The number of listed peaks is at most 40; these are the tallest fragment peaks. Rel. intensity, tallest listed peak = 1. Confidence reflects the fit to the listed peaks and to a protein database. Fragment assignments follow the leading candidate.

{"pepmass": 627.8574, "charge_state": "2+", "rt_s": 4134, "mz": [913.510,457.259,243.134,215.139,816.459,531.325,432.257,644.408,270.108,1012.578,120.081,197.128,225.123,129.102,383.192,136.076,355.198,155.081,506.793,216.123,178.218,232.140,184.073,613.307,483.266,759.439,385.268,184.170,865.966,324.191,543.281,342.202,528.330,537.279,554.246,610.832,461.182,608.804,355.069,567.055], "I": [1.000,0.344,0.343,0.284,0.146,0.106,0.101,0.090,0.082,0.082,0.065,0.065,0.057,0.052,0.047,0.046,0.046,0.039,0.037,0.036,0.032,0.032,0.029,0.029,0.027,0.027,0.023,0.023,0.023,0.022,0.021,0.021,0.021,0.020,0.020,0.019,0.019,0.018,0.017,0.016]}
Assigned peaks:
internal PG 155.081
internal VP 197.128
a2 215.139
b2-H2O 225.123
y2 232.140
b2 243.134
internal PGD 270.108
b3-H2O 324.191
b3 342.202
internal PGDI 383.192
y4 432.257
y9²⁺ 457.259
y10²⁺ 506.793
y5 531.325
y6 644.408
y7 759.439
y8 816.459
y9 913.510
y10 1012.578
Candidates, best first:
- EIVPGDIVSIGR - high
Mods: none
Intensity explained: 83%
Bonds covered: 8 of 11
Taxon: Homo sapiens
Precursor neutral mass: 1253.700 Da
Order not fixed by the main ion series: E1-I2, S9-I10, G11-R12

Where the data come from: Sample origin: Homo sapiens. Conditions of this sample: extract: HLA-I bound peptides (immunoprecipitation). Keep in mind that nobody digested this sample with a protease before measuring it. Instrument: Orbitrap Fusion Lumos (fragmentation by HCD).